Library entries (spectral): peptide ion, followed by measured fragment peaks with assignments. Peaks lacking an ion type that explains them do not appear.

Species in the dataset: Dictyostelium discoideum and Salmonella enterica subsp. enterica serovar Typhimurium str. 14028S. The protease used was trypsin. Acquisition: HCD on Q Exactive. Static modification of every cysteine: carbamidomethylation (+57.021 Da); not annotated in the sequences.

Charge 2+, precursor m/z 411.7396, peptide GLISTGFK
120.081 : 41% Imm-F, 129.102 : 43% y1-H2O, 130.086 : 17% y1-NH3, 143.118 : 84% a2
147.112 : 38% y1, 171.113 : 22% b2, 270.145 : 4% y5²⁺, 276.169 : 9% y2-H2O
294.180 : 100% y2, 351.200 : 15% y3, 452.250 : 15% y4, 539.280 : 61% y5
652.364 : 60% y6
Estimated confidence: 99%

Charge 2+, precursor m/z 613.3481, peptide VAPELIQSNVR
101.071 : 3% Imm-Q, 102.055 : 5% Imm-E, 141.102 : 2% internal AP-CO, 143.117 : 21% a2
158.092 : 2% y1-NH3, 169.096 : 4% internal AP, 171.112 : 13% b2, 175.118 : 13% y1
199.107 : 42% internal PE-CO, 199.179 : 6% internal LI-CO, 215.138 : 4% internal EL-CO, 227.101 : 89% internal PE
227.174 : 2% internal LI, 242.148 : 2% internal IQ, 243.133 : 4% internal EL, 274.186 : 3% y2
298.139 : 5% internal APE, 340.185 : 58% internal PEL, 388.229 : 5% y3, 411.222 : 1% internal APEL
453.270 : 11% internal PELI, 475.261 : 29% y4, 510.291 : 6% b5, 519.286 : 7% y9-H2O²⁺
528.293 : 100% y9²⁺, 563.809 : 6% y10²⁺, 585.310 : 4% y5-H2O, 586.293 : 6% y5-NH3
603.318 : 74% y5, 699.372 : 2% y6-NH3, 716.401 : 68% y6, 812.458 : 1% y7-NH3
829.485 : 79% y7, 940.514 : 3% y8-H2O, 958.526 : 38% y8, 1055.579 : 32% y9
Estimated confidence: 99%

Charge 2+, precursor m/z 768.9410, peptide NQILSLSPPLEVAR
101.071 : 5% Imm-Q, 143.117 : 8% internal VA-CO, 171.112 : 6% internal VA, 173.128 : 21% internal LS-CO
175.118 : 9% y1, 199.180 : 9% internal IL-CO, 201.123 : 7% internal LS, 215.113 : 2% a2
225.097 : 2% b2-H2O, 226.081 : 21% b2-NH3, 227.174 : 2% internal IL, 242.150 : 8% internal QI
243.108 : 100% b2, 246.154 : 2% y2, 328.196 : 3% a3, 339.166 : 10% b3-NH3
345.223 : 4% y3, 356.191 : 67% b3, 469.275 : 7% b4, 538.299 : 9% b5-H2O
539.286 : 2% b5-NH3, 556.303 : 5% b5, 764.422 : 5% y7-NH3, 781.453 : 69% y7
868.483 : 66% y8, 981.571 : 20% y9, 1068.598 : 65% y10, 1181.685 : 58% y11
1294.779 : 16% y12
Estimated confidence: 99%

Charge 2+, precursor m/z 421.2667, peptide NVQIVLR
101.071 : 6% Imm-Q, 158.092 : 3% y1-NH3, 175.119 : 22% y1, 185.164 : 1% internal IV-CO
186.123 : 100% a2, 197.091 : 2% b2-NH3, 213.159 : 3% internal IV, 214.118 : 17% b2
228.134 : 4% internal VQ, 242.149 : 4% internal QI, 271.176 : 6% y2-NH3, 288.202 : 9% y2
325.151 : 2% b3-NH3, 341.217 : 3% internal VQI, 342.176 : 7% b3, 370.245 : 4% y3-NH3
387.270 : 18% y3, 500.354 : 38% y4, 611.388 : 16% y5-NH3, 628.413 : 97% y5
727.484 : 2% y6
Estimated confidence: 99%

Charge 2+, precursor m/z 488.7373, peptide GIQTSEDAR
101.071 : 21% Imm-Q, 143.118 : 100% a2, 171.114 : 23% b2, 246.156 : 82% y2
299.169 : 16% b3, 394.679 : 58% y7-H2O²⁺, 577.259 : 21% y5, 678.303 : 52% y6
806.361 : 17% y7
Estimated confidence: 99%

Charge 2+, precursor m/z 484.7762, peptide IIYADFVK
120.081 : 9% Imm-F, 129.102 : 7% y1-H2O, 130.086 : 4% y1-NH3, 136.075 : 18% Imm-Y
147.112 : 11% y1, 199.180 : 100% a2, 207.112 : 4% internal YA-CO, 219.148 : 3% internal FV-CO
227.175 : 18% b2, 228.170 : 2% y2-H2O, 235.107 : 12% internal YA, 246.180 : 14% y2
247.144 : 3% internal FV, 249.159 : 4% internal IY-CO, 263.102 : 7% internal DF, 277.153 : 2% internal IY
334.138 : 10% internal ADF, 350.133 : 35% internal YAD, 362.170 : 5% internal DFV, 393.248 : 15% y3
433.206 : 5% internal ADFV, 463.218 : 2% internal IYAD, 497.201 : 15% internal YADF, 508.275 : 10% y4
579.312 : 16% y5, 724.363 : 1% y6-H2O, 742.374 : 73% y6, 855.458 : 13% y7
Estimated confidence: 99%